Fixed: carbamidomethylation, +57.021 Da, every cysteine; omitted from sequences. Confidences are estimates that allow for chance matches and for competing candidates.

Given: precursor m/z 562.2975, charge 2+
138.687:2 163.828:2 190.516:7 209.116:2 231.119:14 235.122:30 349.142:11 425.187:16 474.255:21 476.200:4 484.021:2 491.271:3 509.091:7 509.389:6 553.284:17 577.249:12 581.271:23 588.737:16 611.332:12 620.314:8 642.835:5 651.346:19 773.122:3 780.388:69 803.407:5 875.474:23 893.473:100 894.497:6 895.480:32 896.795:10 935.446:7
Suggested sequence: MVLESELFR 90%
Mods: none | Mass error: +5.4 ppm | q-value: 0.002 | Stretches of unproven order: M1-V2, S5-R9
Fragment ions: 231.119 [b2]; 553.284 [p-H2O^2+]; 651.346 [y5]; 780.388 [y6]; 875.474 [y7-H2O]; 893.473 [y7]

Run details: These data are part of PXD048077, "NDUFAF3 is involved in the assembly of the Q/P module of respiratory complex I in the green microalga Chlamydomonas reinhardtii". This one is from Chlamydomonas reinhardtii. Sample conditions: material: purified mitochondria; extract: immunoprecipitation eluate. Protease for the digest: trypsin. What were the spectra measured on? Q Exactive.